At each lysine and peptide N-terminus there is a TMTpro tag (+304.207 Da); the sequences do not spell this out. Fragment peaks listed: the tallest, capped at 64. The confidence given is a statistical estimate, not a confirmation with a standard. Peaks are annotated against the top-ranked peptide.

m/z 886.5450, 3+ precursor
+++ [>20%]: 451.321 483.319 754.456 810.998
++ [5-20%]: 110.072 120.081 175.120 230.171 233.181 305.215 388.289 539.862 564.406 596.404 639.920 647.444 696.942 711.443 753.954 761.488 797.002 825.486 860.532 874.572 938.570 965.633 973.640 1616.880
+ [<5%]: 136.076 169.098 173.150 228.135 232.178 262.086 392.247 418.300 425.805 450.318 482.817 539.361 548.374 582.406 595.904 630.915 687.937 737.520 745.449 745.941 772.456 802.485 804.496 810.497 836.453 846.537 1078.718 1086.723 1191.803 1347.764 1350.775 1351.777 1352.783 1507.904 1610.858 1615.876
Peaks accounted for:
754.456	b8²⁺
451.321	y1
483.319	b3²⁺
810.998	b9²⁺
761.488	y4-CH4SO
564.406	y2
874.572	y5-CH4SO
539.862	b4²⁺
860.532	b10²⁺
596.404	b5²⁺
305.215	whole tag
647.444	y3-CH4SO
825.486	y4
965.633	b3
938.570	y5
973.640	y6-CH4SO
639.920	b6²⁺
711.443	y3
696.942	b7²⁺
1191.803	b5
1078.718	b4
262.086	NM[Oxidation] internal
1507.904	b8
802.485	b9-NH3²⁺
737.520	b1
745.941	b8-NH3²⁺
1086.723	y7-CH4SO
630.915	b6-H2O²⁺
745.449	b8-H2O²⁺
228.135	IN internal
687.937	b7-H2O²⁺
425.805	b2²⁺
Proposed peptides:
1) KLDILSNDLVINM[Oxidation]LK (99%)
Mods: oxidation on M13 | Calculated mass: 2656.6019 Da | Precursor mass error: +4.2 ppm | Share of listed intensity explained: 74% | Neutral mass: 2656.613 Da | Order taken from the database: none

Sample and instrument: Source organism: Mus musculus. Experimental condition: run type: fraction series; material: liver; fraction: 22. Digest: trypsin. How were the spectra acquired? On Orbitrap Exploris 480, using HCD.